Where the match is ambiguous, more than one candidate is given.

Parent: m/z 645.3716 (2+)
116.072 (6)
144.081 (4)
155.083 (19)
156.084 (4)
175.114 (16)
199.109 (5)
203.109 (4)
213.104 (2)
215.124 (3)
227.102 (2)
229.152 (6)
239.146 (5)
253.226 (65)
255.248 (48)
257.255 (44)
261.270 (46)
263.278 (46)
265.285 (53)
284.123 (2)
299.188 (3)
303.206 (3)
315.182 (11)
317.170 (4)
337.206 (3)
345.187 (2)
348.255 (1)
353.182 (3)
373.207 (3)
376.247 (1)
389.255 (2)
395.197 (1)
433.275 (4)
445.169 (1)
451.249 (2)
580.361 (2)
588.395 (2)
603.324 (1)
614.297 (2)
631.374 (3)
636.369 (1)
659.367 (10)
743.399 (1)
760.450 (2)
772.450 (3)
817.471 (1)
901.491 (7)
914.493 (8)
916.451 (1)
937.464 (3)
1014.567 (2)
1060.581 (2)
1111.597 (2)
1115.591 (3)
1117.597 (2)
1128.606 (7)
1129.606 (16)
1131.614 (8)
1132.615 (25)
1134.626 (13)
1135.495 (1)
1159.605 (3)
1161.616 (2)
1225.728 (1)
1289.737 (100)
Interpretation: [+304.2071]-AGPELELTR (probable)
Modifications: a TMTpro tag on the N-terminus | Share of listed intensity explained: 22% | Bonds covered: 6 of 8 | Order not fixed by the main ion series: P3-E4, T8-R9
Peaks accounted for:
348.26: a(1)
376.25: b(1)
389.26: y(3)
433.28: b(2)
631.37: y(5)
636.37: p-H2O^2
659.37: b(4)
743.40: y(6)-NH3
772.45: b(5)
901.49: b(6)
914.49: y(8)
1014.57: b(7)
1289.74: p

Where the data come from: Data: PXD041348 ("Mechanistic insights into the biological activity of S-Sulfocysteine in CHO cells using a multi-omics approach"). This one is from Cricetulus griseus. Conditions of this sample: run type: fraction series; strain: CHO-K1 GS; material: cells; extract: tryptic peptides, high pH reversed-phase fraction; fraction: fraction 2. The proteins had been digested by trypsin. The measurements were made on timsTOF Pro.